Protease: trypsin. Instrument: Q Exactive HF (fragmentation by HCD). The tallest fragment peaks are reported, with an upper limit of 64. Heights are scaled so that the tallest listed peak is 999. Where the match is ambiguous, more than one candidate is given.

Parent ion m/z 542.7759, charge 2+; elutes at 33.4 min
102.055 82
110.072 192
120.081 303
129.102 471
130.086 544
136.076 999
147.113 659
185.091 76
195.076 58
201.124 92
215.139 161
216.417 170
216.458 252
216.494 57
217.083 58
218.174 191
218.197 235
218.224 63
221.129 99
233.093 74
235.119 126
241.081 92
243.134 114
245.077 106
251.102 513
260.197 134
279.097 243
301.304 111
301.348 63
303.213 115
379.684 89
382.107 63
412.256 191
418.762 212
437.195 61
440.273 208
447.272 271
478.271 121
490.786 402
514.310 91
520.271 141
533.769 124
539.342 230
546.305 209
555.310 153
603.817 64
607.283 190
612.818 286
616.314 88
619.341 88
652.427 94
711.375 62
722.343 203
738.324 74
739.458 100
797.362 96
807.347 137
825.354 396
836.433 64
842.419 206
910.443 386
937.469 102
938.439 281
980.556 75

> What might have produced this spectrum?
FTSRDMSLK (good)

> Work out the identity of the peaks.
{"immonium F": 120.081, "y1-H2O": 129.102, "y1-NH3": 130.086, "y1": 147.113, "a2": 221.129, "y2": 260.197, "y4": 478.271, "p-H2O 2+": 533.769, "b5": 607.283, "b6": 738.324, "a7": 797.362, "b7-H2O": 807.347, "b7": 825.354, "y7": 836.433, "a8": 910.443, "y8": 937.469, "b8": 938.439}

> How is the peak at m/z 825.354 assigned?
The peak at m/z 825.354 belongs to b7, i.e. the first 7 residues (FTSRDMS), charge 1+.

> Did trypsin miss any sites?
Number missed: 1, directly after R4.